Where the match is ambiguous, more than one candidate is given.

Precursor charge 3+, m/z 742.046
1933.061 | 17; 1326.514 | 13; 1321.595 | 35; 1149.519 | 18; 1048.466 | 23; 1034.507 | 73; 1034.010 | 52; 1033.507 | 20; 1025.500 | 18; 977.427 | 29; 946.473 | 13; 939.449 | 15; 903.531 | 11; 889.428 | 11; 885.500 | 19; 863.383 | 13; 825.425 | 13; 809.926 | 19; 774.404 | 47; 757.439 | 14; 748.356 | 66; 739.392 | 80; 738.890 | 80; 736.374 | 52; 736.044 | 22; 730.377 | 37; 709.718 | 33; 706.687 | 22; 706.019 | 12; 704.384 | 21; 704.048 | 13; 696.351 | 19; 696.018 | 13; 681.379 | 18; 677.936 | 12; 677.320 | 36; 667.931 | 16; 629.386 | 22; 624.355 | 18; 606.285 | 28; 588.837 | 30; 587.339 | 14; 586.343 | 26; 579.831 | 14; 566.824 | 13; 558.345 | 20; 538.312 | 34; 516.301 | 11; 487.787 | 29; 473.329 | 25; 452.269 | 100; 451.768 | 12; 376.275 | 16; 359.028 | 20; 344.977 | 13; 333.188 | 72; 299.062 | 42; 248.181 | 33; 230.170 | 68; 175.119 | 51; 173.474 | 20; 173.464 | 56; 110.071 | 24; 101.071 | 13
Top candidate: (+229.16)-NK(+229.16)SDATTANDAASAN(+0.98)ASR
Estimated confidence: near certain
Modifications: a TMT 6/10/11-plex tag on the N-terminus, a TMT 6/10/11-plex tag on K2 and deamidation on N15 | Calculated monoisotopic mass: 2223.1133 Da | Intensity explained: 57% | Bond coverage: 11 of 17 | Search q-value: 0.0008 | From protein: RNA polymerase II degradation factor 1 (CTHT_0035110, G0S6P4) | Protein positions: 127-144 | Species: Chaetomium thermophilum
Ion assignments:
1933.061 | 17 (none); 1326.514 | 13 (none); 1321.595 | 35 (y14); 1149.519 | 18 (y12); 1048.466 | 23 (y11); 1034.507 | 73 (none); 1034.010 | 52 (none); 1033.507 | 20 (none); 1025.500 | 18 (b17++); 977.427 | 29 (y10); 946.473 | 13 (b15++); 939.449 | 15 (none); 903.531 | 11 (b4); 889.428 | 11 (none); 885.500 | 19 (none); 863.383 | 13 (y9); 825.425 | 13 (none); 809.926 | 19 (b12++); 774.404 | 47 (b11++); 757.439 | 14 (none); 748.356 | 66 (y8); 739.392 | 80 (b10++ iso1); 738.890 | 80 (b10++); 736.374 | 52 (precursor-NH3+++); 736.044 | 22 (precursor-H2O+++); 730.377 | 37 (b10-NH3++); 709.718 | 33 (none); 706.687 | 22 (none); 706.019 | 12 (none); 704.384 | 21 (none); 704.048 | 13 (none); 696.351 | 19 (none); 696.018 | 13 (none); 681.379 | 18 (b9++); 677.936 | 12 (none); 677.320 | 36 (y7); 667.931 | 16 (none); 629.386 | 22 (none); 624.355 | 18 (b8++); 606.285 | 28 (y6); 588.837 | 30 (b7++); 587.339 | 14 (none); 586.343 | 26 (none); 579.831 | 14 (b7-H2O++); 566.824 | 13 (none); 558.345 | 20 (none); 538.312 | 34 (b6++); 516.301 | 11 (none); 487.787 | 29 (b5++); 473.329 | 25 (none); 452.269 | 100 (b4++); 451.768 | 12 (none); 376.275 | 16 (none); 359.028 | 20 (none); 344.977 | 13 (none); 333.188 | 72 (y3); 299.062 | 42 (none); 248.181 | 33 (none); 230.170 | 68 (whole tag); 175.119 | 51 (y1); 173.474 | 20 (none); 173.464 | 56 (none); 110.071 | 24 (none); 101.071 | 13 (none)

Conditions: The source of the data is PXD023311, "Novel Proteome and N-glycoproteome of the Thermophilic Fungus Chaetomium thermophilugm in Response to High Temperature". Sampled organism(s): Thermochaetoides thermophila. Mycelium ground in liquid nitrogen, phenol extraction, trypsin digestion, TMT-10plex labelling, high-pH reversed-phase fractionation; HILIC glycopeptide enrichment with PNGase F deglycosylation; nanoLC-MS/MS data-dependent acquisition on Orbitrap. Recorded for this sample: strain: CGMCC 3.17990; material: mycelium; medium: CCM medium; time: 3 days growth; temperature: 30, 50 and 55 °C mixed in one TMT set; fraction: 3. enzyme=trypsin. For these measurements the instrument was Q Exactive Plus and fragmentation was done by HCD.